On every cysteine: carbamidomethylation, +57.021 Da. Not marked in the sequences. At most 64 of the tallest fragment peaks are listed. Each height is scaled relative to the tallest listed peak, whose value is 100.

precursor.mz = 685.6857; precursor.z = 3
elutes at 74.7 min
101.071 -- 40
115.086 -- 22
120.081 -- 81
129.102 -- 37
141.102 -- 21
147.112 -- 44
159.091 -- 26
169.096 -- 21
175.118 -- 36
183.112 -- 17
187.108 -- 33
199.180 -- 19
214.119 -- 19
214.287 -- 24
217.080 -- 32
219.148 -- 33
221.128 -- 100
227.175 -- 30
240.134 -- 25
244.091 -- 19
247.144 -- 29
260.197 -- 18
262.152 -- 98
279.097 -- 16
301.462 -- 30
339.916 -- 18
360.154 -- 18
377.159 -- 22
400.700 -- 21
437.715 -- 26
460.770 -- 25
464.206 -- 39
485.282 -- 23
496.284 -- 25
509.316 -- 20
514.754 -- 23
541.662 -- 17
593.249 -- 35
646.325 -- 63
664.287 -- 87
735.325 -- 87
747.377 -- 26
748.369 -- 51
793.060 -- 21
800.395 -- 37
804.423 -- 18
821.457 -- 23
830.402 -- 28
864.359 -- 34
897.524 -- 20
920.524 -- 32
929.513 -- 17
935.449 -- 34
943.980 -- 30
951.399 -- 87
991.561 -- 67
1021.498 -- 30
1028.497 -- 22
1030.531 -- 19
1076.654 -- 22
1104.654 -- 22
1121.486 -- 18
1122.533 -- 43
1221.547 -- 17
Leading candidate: APAIRPGGTLGLSEAAESDSR
Certainty: secure, 99%
Mass error: -1.9 ppm
Bonds covered: 14 of 20
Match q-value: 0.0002
Order not fixed by the main ion series: A1-P2, I4-R5, P6-T9, S18-D19
Fragment assignments: a2 at 141.102, b2 at 169.096, y1 at 175.118, b3 at 240.134, y2 at 262.152, y3-NH3 at 360.154, y4 at 464.206, b11++ at 496.284, b5 at 509.316, y5 at 593.249, y6 at 664.287, y7 at 735.325, b9-NH3 at 804.423, b9 at 821.457, y8 at 864.359, y19++ at 943.980, y9 at 951.399, b11 at 991.561, a12 at 1076.654, b12 at 1104.654, y11 at 1121.486

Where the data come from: Sample organism: Sus scrofa domesticus. Proteolytic enzyme: trypsin. MS instrument: Q Exactive HF | fragmentation: HCD.